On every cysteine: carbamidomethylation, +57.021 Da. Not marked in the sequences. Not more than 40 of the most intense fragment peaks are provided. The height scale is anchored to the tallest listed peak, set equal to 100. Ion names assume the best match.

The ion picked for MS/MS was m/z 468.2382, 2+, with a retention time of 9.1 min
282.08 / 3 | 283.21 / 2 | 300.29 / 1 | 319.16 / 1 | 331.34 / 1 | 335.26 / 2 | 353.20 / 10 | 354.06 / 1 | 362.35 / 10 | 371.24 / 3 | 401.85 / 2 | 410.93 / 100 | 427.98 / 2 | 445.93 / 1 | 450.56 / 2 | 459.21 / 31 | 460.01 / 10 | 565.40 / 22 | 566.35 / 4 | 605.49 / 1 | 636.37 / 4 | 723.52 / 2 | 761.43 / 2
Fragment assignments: 331.34 (y3) | 565.40 (y5) | 636.37 (y6) | 723.52 (y7) | 362.35 (y7++) | 410.93 (y8++) | 371.24 (b4) | 761.43 (b8) | 401.85 (y8-H2O++) | 282.08 (b3-H2O) | 353.20 (b4-H2O) | 459.21 (p-H2O++) | 354.06 (b4-H2O isotope) | 566.35 (y5 isotope)
Peptide: DPSAPHGVR - almost certain, 99%
Calculated mass: 934.4621 Da | Precursor mass error: -0.2 ppm | Matched intensity: 89% | Bond coverage: 6 of 8 | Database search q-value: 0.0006 | Measured neutral mass: 934.462 Da | Residues the ladder does not order: P5-H6, G7-V8

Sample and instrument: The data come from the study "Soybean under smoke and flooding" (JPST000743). The study asks how plant-derived smoke affects early growth of soybean and its tolerance to flooding. Soybean seedlings were treated with 2000 ppm plant-derived smoke or left untreated, with or without flooding stress, and roots including hypocotyl were analysed by gel-free/label-free proteomics and metabolomics. Enzymatic digestion was performed using trypsin. Mass spectrometer used: LTQ Orbitrap. Expect fragment mass errors of up to 0.5 m/z.